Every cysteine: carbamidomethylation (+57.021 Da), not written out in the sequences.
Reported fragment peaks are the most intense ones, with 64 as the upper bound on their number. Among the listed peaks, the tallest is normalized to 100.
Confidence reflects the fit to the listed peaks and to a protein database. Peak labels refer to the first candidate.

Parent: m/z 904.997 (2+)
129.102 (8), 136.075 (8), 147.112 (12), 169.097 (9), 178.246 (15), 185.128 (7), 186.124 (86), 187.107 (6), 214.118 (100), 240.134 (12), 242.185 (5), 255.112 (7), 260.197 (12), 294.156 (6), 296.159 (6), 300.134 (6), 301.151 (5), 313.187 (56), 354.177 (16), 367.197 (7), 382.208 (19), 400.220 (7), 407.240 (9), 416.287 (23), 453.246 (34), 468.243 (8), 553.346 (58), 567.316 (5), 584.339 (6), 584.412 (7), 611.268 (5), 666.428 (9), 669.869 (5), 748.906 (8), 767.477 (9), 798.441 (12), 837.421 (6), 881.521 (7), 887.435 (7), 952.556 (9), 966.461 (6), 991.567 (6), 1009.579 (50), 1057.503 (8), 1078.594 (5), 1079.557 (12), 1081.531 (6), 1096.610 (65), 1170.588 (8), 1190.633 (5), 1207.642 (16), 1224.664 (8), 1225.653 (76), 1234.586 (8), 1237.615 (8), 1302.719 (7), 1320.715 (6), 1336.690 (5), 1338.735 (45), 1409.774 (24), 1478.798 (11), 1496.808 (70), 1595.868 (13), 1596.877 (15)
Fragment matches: 147.11: y1 +K | 260.20: y2 +L | 416.29: y4 +GV | 553.35: y5 +H | 666.43: y6 +I | 767.48: y7 +T | 881.52: y8 +N | 952.56: y9 +A | 1009.58: y10 +G | 1096.61: y11 +S | 1225.65: y12 +Q(+0.98) | 1338.74: y13 +L | 669.87: y13++ | 1409.77: y14 +A | 1496.81: y15 +S | 748.91: y15++ | 1595.87: y16 +V | 798.44: y16++ | 214.12: b2 +NV | 313.19: b3 +V | 400.22: b4 +S | 584.34: b6 +AL | 129.10: y1-H2O | 242.19: y2-H2O | 991.57: y10-H2O | 1078.59: y11-H2O | 1207.64: y12-H2O | 1320.72: y13-H2O | 1478.80: y15-H2O | 296.16: b3-NH3 | 382.21: b4-H2O | 453.25: b5-H2O | 567.32: b6-NH3 | 186.12: a2 | 169.10: internal-VS-H2O | 185.13: internal-AL | 187.11: internal-VS | 294.16: internal-HGV | 407.24: internal-IHGV | 1596.88: y16 isotope
Match: NVVSALQ(+0.98)SGANTIHGVLK
Confidence: 99%
Lower-ranked matches: none found
Molecular formula: C78H133N23O26
Calculated mass: 1807.9792 Da
Intensity explained: 83%
Protein's organism: Prevotella intermedia
Measured neutral mass: 1807.979 Da

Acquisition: The sample analysed here came from Prevotella intermedia ATCC 25611 = DSM 20706. Sample details: strain: ATCC 25611. The protease used was trypsin. Acquisition was done on Orbitrap Fusion Lumos.